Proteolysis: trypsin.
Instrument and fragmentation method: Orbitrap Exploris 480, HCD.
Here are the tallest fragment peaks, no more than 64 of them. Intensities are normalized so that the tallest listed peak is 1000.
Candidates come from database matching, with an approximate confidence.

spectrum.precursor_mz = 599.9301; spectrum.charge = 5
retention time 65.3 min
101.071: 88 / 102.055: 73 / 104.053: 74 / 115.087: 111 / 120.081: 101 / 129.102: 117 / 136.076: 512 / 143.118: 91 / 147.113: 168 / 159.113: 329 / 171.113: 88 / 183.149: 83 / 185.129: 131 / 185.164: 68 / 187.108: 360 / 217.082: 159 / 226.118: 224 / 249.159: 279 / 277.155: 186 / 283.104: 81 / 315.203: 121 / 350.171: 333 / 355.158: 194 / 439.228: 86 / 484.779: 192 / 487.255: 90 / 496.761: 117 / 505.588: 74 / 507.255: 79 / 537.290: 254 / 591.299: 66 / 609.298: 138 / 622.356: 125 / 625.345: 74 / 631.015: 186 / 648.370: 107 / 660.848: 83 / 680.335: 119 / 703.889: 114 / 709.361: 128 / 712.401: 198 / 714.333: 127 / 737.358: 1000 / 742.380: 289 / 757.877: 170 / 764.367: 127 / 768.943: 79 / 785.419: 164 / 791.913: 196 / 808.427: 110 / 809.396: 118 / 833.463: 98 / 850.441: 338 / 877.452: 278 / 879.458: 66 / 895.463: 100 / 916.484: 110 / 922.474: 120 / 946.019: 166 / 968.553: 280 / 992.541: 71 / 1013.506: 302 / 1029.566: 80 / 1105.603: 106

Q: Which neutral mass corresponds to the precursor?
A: With 1.00728 as the proton mass, (m/z − 1.00728) × 5 = 2994.614 Da.

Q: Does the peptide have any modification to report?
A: None.

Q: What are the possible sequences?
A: VSTVHNAVSPLPQEIQDIVPQKKPNEK
How sure: 99%

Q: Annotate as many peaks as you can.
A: 101.07: imm(Q), 102.06: imm(E), 129.10: y(1)-H2O, 147.11: y(1), 159.11: a(2), 187.11: b(2), 355.16: internal-PQE, 439.23: b(9)-H2O^2, 484.78: y(8)^2, 487.26: y(4), 496.76: b(10)^2, 631.02: y(16)^3, 648.37: y(11)^2, 703.89: y(12)-NH3^2, 709.36: b(7), 712.40: y(12)^2, 768.94: y(13)^2, 808.43: b(8), 833.46: y(14)^2, 877.45: b(9)-H2O, 895.46: b(9), 946.02: y(16)^2, 968.55: y(8), 1105.60: b(11)
Likely co-fragmented peptide: SVYLGAADTFR, 2+, precursor 600.31. Ions: 350.17: b(3), 609.30: y(5), 680.34: y(6), 737.36: y(7), 850.44: y(8), 1013.51: y(9)